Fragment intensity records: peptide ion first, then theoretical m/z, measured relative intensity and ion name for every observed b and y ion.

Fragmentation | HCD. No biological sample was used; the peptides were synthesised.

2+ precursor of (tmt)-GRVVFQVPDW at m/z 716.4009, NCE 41
205.097	180	y1
287.192	40	b1
320.124	440	y2
394.753	220	b5 2+
417.177	280	y3
443.293	170	b2
458.782	999	b6 2+
508.316	70	b7 2+
542.361	50	b3
614.356	140	b9 2+
641.430	120	b4
788.498	509	b5
916.557	869	b6
1015.625	80	b7
1227.705	50	b9

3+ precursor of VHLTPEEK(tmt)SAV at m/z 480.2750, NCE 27
118.086	410	y1
189.123	290	y2
237.135	549	b2
276.155	170	y3
339.184	260	b6 2+
350.219	430	b3
403.706	310	b7 2+
451.266	999	b4
582.335	719	b8 2+
625.851	709	b9 2+
661.369	749	b10 2+
677.362	260	b6
762.456	140	y5

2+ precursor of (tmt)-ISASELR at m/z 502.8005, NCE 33
175.119	350	y1
288.203	999	y2
343.254	140	b1
430.286	50	b2
501.323	90	b3
504.278	20	y4
575.315	20	y5
588.355	120	b4
662.347	150	y6
717.398	599	b5
830.482	80	b6

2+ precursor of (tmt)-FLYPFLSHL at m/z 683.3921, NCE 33
269.161	969	y2
356.193	509	y3
377.239	130	b1
469.277	110	y4
490.323	310	b2
616.345	20	y5
617.845	150	b8 2+
653.386	999	b3
713.398	140	y6
750.439	50	b4
876.461	30	y7
897.507	579	b5
989.545	20	y8
1010.591	460	b6
1097.623	649	b7

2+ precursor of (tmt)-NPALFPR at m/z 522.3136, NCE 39
175.119	999	y1
272.172	260	y2
344.213	849	b1
419.240	80	y3
441.266	70	b2
512.303	579	b3
532.324	70	y4
603.361	60	y5
625.387	629	b4
700.414	609	y6
772.456	270	b5
869.508	90	b6

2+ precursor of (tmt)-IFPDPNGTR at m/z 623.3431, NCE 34
175.119	50	y1
333.188	10	y3
343.254	170	b1
490.323	130	b2
544.284	999	y5
702.402	509	b4
756.363	30	y7
903.432	40	y8

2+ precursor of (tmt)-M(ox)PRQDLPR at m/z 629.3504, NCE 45
175.119	719	y1
272.172	340	y2
377.206	30	b1
385.256	999	y3
392.725	20	y6 2+
437.226	30	b5 2+
441.251	150	y7 2+
500.283	70	y4
628.341	100	y5
881.495	70	y7

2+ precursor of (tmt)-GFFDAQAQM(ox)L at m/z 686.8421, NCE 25
132.102	10	y1
279.137	999	y2
407.196	220	y3
434.260	60	b2
478.233	140	y4
581.328	80	b3
606.292	20	y5
696.355	330	b4
767.393	320	b5
895.451	809	b6
966.488	609	b7
1094.547	629	b8

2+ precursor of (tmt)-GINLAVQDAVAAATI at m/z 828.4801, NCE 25
233.150	348	y2
304.187	87	y3
375.224	43	y4
446.261	130	y5
627.403	87	b4
698.440	434	b5
797.508	999	b6
925.567	304	b7
1040.594	174	b8
1111.631	391	b9
1210.699	478	b10
1281.736	304	b11
1352.774	130	b12
1423.811	43	b13

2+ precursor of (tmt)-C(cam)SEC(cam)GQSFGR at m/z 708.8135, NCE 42
175.119	939	y1
232.140	290	y2
379.209	330	y3
390.201	789	b1
466.241	240	y4
477.233	380	b2
594.299	80	y5
606.275	999	b3
651.321	320	y6
766.306	559	b4
811.352	549	y7
823.328	529	b5
940.394	150	y8
951.386	470	b6
1027.426	440	y9
1038.418	260	b7

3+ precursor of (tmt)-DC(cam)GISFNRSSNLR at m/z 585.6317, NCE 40
175.119	999	y1
288.203	110	y2
345.197	230	b1
366.709	40	y6 2+
402.246	80	y3
423.731	50	y7 2+
489.278	130	y4
497.265	30	y8 2+
505.228	180	b2
540.781	70	y9 2+
562.249	939	b3
590.293	100	b8 2+
625.834	80	y11 2+
675.333	440	b4
677.325	130	b10 2+
705.849	539	y12 2+
734.346	529	b11 2+
762.365	380	b5
790.888	130	b12 2+
909.434	80	b6
1023.477	50	b7

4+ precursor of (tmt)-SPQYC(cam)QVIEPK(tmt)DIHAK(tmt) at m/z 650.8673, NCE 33
292.690	220	y3 2+
317.202	90	b1
349.232	180	y4 2+
376.276	110	y1
422.936	110	y7 3+
447.313	280	y2
465.950	30	y8 3+
503.645	90	y9 3+
536.668	50	y10 3+
542.314	569	b3
579.354	20	y11 3+
584.372	130	y3
585.374	50	y6 2+
632.697	50	y12 3+
633.900	999	y7 2+
687.052	20	y13 3+
697.456	80	y4
698.422	390	y8 2+
705.377	430	b4
718.719	10	b14 3+
754.964	779	y9 2+
804.498	300	y10 2+
812.483	70	y5
865.408	110	b5
868.527	130	y11 2+
948.542	40	y12 2+
952.503	130	b12 2+
993.466	140	b6
1009.045	20	b13 2+
1092.535	60	b7
1334.661	10	b9

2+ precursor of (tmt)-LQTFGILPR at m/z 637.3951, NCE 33
175.119	439	y1
272.172	636	y2
343.254	999	b1
385.256	182	y3
471.313	484	b2
498.340	61	y4
555.361	212	y5
572.361	303	b3
702.430	227	y6
719.429	212	b4
776.450	757	b5
803.477	318	y7
889.534	878	b6
931.536	590	y8
1002.619	560	b7